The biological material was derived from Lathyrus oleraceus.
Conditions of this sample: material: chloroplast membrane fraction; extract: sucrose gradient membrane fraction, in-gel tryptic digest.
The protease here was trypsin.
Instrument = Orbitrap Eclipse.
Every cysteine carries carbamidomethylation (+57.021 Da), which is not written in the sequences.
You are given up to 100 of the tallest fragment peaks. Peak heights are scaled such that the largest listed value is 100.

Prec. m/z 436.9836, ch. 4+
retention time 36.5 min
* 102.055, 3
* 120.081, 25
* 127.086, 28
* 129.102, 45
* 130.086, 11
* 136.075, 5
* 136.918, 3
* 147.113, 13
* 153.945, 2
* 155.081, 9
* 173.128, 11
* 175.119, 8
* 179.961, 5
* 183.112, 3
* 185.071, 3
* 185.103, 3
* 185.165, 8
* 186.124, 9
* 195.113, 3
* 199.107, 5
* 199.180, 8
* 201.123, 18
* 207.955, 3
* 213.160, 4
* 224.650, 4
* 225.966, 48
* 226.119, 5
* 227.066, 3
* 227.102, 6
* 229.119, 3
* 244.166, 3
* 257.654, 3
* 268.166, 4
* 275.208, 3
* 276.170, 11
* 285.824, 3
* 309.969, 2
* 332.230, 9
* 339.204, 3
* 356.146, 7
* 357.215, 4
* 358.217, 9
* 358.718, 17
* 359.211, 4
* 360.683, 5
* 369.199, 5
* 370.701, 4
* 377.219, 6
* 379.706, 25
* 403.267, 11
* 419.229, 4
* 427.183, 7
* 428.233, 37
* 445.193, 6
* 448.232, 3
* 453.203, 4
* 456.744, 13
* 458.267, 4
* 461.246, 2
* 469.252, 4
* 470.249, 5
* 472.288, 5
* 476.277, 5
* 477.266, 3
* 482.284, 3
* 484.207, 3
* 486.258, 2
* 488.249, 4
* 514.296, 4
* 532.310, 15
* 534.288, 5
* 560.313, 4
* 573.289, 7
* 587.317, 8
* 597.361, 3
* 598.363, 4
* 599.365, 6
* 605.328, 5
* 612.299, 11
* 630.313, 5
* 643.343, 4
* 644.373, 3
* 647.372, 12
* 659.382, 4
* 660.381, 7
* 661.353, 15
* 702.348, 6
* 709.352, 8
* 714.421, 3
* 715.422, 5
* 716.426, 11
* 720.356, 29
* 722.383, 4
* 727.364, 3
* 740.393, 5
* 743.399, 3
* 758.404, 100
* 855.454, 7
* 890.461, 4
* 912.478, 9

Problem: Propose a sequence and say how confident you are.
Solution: FKTVEDLGPPEEAGKK
How sure: 99%

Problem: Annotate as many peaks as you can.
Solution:
y7	758.404
y1-18	129.102
y8^2	428.233
b6	720.356
int GP-28	127.086
F immonium	120.081
y7^2	379.706
int TV	201.123
y6	661.353
y5	532.310
y9^2	456.744
y1	147.113
b2	276.170
int PEEAGK	612.299
y4	403.267
int TV-28	173.128
y1-17	130.086
int GK	186.124
int GP	155.081
y3	332.230
y9	912.478
b5-18	587.317
int PEEA	427.183
int PEE	356.146
y8	855.454
int PE	227.102
b3	377.219
b6-18	702.348
int TVED	445.193
int PE-28	199.107
b5	605.328
y7-18	740.393
b6^2	360.683
y6-18	643.343
b3-18	359.211
y8-18^2	419.229
int LGP	268.166
y7-18^2	370.701
b8	890.461
y5-18	514.296
int PP	195.113
y8^3	285.824
y2	275.208
int VE	229.119
y9-17^2	448.232
y5-18^2	257.654
E immonium	102.055
int PEEAG	484.207
int TV-18	183.112

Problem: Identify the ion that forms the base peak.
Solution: The peak at m/z 758.404 is y7: the last 7 residues (PEEAGKK), charge 1+.